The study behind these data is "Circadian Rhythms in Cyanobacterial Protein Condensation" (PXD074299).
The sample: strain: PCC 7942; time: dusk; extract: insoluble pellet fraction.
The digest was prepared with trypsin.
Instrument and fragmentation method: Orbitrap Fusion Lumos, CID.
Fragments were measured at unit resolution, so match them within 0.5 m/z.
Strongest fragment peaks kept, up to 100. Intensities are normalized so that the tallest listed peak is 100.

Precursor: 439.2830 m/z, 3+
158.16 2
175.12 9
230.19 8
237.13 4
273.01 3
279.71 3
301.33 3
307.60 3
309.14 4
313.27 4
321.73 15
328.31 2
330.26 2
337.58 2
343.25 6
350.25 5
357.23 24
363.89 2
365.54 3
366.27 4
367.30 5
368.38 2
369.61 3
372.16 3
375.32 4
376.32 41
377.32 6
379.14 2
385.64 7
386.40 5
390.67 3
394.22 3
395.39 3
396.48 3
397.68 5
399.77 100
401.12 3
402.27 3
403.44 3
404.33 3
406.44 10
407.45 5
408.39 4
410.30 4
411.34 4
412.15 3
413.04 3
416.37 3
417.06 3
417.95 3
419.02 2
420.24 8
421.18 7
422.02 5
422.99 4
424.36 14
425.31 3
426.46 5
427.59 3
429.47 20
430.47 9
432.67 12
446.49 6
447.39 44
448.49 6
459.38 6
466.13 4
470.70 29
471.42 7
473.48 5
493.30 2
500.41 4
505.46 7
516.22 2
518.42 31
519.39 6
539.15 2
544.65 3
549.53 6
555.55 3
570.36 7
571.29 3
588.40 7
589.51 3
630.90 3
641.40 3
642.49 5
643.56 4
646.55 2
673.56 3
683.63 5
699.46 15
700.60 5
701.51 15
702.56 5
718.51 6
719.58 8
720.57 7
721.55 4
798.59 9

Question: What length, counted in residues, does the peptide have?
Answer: A total of 8 residues.

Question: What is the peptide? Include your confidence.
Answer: [TMT6plex]-LVQEVAAK[TMT6plex] [very high]

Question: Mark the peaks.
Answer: 343.25 b1, 376.32 y1, 377.32 y1 isotope, 399.77 b5^2+, 424.36 b2-18, 425.31 b2-18 isotope, 447.39 y2, 448.49 y2 isotope, 470.70 b7^2+, 518.42 y3, 519.39 y3 isotope, 570.36 b3, 571.29 b3 isotope, 699.46 b4, 700.60 b4 isotope, 798.59 b5

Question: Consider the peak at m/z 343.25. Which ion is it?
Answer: m/z 343.25 is labelled b1, which refers to the first residue (L), charge 1+.